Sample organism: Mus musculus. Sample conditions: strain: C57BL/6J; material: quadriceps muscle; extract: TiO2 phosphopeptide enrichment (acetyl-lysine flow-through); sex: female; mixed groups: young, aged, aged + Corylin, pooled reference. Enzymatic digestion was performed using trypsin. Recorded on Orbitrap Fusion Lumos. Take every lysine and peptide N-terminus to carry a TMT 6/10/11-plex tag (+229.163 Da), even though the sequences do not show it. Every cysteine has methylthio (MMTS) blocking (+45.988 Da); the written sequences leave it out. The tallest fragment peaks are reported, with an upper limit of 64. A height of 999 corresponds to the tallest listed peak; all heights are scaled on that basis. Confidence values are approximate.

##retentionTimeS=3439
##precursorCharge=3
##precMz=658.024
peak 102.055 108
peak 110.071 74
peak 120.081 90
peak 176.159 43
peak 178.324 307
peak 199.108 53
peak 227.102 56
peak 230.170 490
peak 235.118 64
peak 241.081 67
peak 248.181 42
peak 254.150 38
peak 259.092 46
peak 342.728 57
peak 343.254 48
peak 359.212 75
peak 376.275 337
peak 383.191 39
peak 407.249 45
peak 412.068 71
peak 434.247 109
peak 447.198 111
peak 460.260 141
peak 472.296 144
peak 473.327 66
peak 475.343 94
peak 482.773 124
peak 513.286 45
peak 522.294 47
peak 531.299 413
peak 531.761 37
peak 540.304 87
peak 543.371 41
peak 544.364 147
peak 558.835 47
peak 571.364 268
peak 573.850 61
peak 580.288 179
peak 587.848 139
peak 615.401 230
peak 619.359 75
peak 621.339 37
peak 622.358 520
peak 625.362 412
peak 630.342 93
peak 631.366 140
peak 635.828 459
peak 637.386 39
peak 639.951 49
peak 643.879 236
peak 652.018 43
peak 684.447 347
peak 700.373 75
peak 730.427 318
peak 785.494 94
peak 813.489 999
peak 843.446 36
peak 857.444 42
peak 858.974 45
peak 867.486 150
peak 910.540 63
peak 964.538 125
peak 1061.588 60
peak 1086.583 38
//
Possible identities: {"LEVLEPPHDAS[+79.9663]VK": "99%"}
Mods: phosphorylation on S11 | Molecular formula: C80[13C]8H145N18[15N]2O28P | Monoisotopic mass: 1971.0484 Da | Matched intensity: 65%
Fragment assignments:
813.489,b5+
230.170,intact tag
531.299,y8-H3PO4++
625.362,precursor-H3PO4+++
684.447,b4+
376.275,y1+
730.427,y5-H3PO4+
571.364,b3+
615.401,y4-H3PO4+
580.288,y8++
867.486,y6-H3PO4+
544.364,y3-H3PO4+
472.296,b2+
964.538,y7-H3PO4+
482.773,y7-H3PO4++
447.198,int PPHD
434.247,y6-H3PO4++
102.055,immonium E
785.494,a5+
475.343,y2+
630.342,b9++
700.373,b11-H3PO4++
110.071,immonium H
235.118,int PH
910.540,b6+
1061.588,y8-H3PO4+
227.102,int EP
199.108,int EP-CO
343.254,b1+
652.018,precursor-H2O+++
543.371,a3+
621.339,b9-H2O++
531.761,y7++